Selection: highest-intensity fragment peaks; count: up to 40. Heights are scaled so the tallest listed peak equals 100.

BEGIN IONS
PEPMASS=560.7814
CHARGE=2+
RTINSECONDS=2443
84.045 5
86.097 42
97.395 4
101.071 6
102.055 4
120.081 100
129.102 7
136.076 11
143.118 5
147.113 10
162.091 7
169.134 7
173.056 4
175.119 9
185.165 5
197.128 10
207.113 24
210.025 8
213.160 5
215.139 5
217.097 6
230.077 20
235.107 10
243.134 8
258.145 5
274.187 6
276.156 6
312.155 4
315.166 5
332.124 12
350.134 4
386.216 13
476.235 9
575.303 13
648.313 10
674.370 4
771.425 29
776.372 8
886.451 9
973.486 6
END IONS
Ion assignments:
y1	147.113
y2	276.156
y4	476.235
y5	575.303
y6	674.370
y7	771.425
y7^2	386.216
y8	886.451
y9	973.486
b2	235.107
b3	350.134
y1-H2O	129.102
y2-H2O	258.145
b2-H2O	217.097
b3-H2O	332.124
a2	207.113
int PV-CO	169.134
int PV	197.128
int DPV	312.155
immonium E-H2O	84.045
immonium E	102.055
immonium F	120.081
Call: FSDPVVAEEK
Match confidence: 99%
Mods: none
Error: +3.1 ppm
Matched intensity: 64%
Backbone bonds with an ion: 8 of 9
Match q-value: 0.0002
Precursor neutral mass: 1119.548 Da
Stretches of unproven order: A7-E8

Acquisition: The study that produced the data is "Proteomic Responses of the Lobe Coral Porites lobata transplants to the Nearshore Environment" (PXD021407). The material is from Porites lobata. Conditions of this sample: material: coral fragment; extract: host S9 post-mitochondrial protein fraction, tryptic digest. Cleavage enzyme: trypsin. Acquisition details: instrument Q Exactive, fragmentation HCD.